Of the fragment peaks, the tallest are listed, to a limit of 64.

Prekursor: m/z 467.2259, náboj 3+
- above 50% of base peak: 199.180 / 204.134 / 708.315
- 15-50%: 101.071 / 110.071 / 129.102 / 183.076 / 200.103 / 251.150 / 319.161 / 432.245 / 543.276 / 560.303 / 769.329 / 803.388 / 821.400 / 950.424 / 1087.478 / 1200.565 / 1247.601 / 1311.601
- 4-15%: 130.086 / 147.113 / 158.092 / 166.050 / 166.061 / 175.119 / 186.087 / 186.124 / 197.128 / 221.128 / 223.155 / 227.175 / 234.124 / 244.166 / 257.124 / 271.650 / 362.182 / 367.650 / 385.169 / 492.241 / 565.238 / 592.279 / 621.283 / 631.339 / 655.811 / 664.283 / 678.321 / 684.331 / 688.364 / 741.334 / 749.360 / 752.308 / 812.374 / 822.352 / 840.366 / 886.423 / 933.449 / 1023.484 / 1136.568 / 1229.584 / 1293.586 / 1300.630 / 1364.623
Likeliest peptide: AQLHM(+15.99)DGAQIDGK
Assignment confidence: 99%
Also possible: none
Calculated monoisotopic mass: 1398.6562 Da
Intensity explained: 62%
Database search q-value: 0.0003
Peak assignments: 101.071 imm Q, 110.071 imm H, 129.102 y1-H2O, 130.086 y1-NH3, 147.113 y1, 183.076 b2-NH3, 186.124 y2-H2O, 200.103 b2, 204.134 y2, 223.155 LH-CO internal, 251.150 LH internal, 257.124 GAQ internal, 271.650 y5-H2O++, 319.161 y3, 385.169 b7++, 432.245 y4, 543.276 y5-NH3, 560.303 y5, 592.279 y11-NH3++, 631.339 y6, 655.811 y12-H2O++, 688.364 y7, 741.334 a7, 752.308 b7-NH3, 769.329 b7, 803.388 y8, 812.374 a8, 822.352 b8-H2O, 840.366 b8, 886.423 y9-CH4SO, 950.424 y9, 1023.484 y10-CH4SO, 1087.478 y10, 1136.568 y11-CH4SO, 1200.565 y11, 1311.601 y12-NH3

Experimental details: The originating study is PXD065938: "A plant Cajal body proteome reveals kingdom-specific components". Taxon: Nicotiana benthamiana. Experimental condition: material: leaf nuclear fractions and isolated Cajal bodies; extract: fluorescence-activated sorted nuclei and particles, crosslink reversed; method: label-free, Orbitrap Exploris 480, top20 HCD; pooled peak list. Digest: trypsin. Peaks come from MaxQuant's processed lists, in which most multiply charged fragments are given as 1+.